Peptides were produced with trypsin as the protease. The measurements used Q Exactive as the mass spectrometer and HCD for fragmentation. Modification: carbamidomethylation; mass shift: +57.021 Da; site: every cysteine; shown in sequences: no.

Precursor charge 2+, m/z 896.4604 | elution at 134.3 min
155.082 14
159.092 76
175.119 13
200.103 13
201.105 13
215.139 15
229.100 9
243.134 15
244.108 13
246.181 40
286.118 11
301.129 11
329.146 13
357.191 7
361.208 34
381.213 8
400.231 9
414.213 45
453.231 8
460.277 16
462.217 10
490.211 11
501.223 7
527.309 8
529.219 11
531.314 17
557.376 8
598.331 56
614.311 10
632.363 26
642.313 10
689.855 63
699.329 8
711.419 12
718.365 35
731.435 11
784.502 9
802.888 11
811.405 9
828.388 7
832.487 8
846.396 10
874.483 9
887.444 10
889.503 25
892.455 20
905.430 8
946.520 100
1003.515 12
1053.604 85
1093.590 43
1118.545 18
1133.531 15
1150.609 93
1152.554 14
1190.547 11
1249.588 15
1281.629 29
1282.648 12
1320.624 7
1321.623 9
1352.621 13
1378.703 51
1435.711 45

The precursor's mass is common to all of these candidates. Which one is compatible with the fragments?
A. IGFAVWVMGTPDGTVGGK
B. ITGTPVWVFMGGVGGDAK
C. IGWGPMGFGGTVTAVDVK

Answer: C (IGWGPMGFGGTVTAVDVK).

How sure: confident, 99%
Interpreted peaks: y2 (246.181); y3 (361.208); y4 (460.277); y5 (531.314); y6 (632.363); y7 (731.435); y9 (889.503); y10 (946.520); y11 (1093.590); y12 (1150.609); y14 (1378.703); y14²⁺ (689.855); y15 (1435.711); y15²⁺ (718.365); y16²⁺ (811.405); b3 (357.191); b4 (414.213); b7 (699.329); b8 (846.396); y16-NH3²⁺ (802.888); b8-H2O (828.388); parent-H2O²⁺ (887.444); internal-GP (155.082); internal-PM-CO (201.105); internal-PM (229.100); internal-GW (244.108); internal-GWG (301.129); internal-PMGFG (490.211); immonium W (159.092)
Another precursor seems to contribute: ELLNAMDEYIPTPQR, 2+, precursor 895.44. Ions: y1 (175.119); b2 (243.134); y3 (400.231); y5 (598.331); y6 (711.419); y7 (874.483); y8 (1003.515); y9 (1118.545); y10 (1249.588); y11 (1320.624)